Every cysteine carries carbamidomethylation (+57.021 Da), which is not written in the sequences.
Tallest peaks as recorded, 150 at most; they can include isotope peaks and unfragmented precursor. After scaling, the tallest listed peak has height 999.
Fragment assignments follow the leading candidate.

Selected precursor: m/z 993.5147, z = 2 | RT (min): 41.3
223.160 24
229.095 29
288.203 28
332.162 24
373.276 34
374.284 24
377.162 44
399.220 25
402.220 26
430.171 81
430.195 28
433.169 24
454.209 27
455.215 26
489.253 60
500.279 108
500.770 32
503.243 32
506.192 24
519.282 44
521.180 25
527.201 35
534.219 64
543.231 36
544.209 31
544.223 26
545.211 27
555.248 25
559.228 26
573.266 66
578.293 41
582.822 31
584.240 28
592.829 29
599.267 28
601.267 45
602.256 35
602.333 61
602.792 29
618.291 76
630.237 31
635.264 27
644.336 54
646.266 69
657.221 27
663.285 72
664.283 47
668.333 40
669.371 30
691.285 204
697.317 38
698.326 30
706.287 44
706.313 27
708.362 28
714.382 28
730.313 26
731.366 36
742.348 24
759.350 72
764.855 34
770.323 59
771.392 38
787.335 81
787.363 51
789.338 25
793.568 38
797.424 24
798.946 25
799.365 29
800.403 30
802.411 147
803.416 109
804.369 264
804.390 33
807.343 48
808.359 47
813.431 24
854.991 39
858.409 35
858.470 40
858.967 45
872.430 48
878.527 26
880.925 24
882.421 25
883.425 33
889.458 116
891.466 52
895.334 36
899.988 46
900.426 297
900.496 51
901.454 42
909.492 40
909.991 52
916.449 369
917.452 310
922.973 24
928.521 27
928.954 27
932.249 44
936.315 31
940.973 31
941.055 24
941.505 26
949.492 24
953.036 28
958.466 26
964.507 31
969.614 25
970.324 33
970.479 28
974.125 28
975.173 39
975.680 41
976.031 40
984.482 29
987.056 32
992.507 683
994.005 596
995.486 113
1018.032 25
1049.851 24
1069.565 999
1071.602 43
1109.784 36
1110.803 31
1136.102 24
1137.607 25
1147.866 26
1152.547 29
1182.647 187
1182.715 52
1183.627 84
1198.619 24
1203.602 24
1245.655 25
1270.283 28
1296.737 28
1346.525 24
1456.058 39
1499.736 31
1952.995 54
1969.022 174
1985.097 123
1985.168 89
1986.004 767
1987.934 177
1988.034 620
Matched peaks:
288.20,y2 +LR
500.28,y4 +PD
644.34,y6 +GS
731.37,y7 +S
802.41,y8 +A
1069.57,y11 +PGL
1182.65,y12 +I
430.17,b3 +WEN
544.21,b4 +N
691.29,b5 +F
804.37,b6 +L
582.82,y12-H2O++
891.47,y17-H2O++
787.34,b6-NH3
900.43,b7-NH3
663.29,a5
1986.00,prec
664.28,a5 isotope
803.42,y8 isotope
Suggested sequence: WENNFLIPGLASGSPDLR (0.99)
Molecular formula: C90H136N24O27 | Calculated mass: 1985.0007 Da | Precursor mass error: +7.1 ppm | Share of listed intensity explained: 32% | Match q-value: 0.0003 | Protein: Rab3 GTPase-activating protein catalytic subunit (Rab3gap1, Q80UJ7) | Position in protein: 491-508 | Protein's organism: Mus musculus | Measured neutral mass: 1985.015 Da | Order taken from the database: W1-N3, P8-L10, G13-S14, P15-D16, L17-R18

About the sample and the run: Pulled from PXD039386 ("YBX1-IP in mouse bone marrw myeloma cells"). This sample is of Mus musculus origin. Sample details: material: bone marrow myeloma cells; treatment: immunoprecipitation with anti-YBX1 antibody; extract: YBX1 immunoprecipitate, in-gel trypsin digest. Protein cleavage by trypsin. Fragmentation by CID; spectra measured on Q Exactive HF.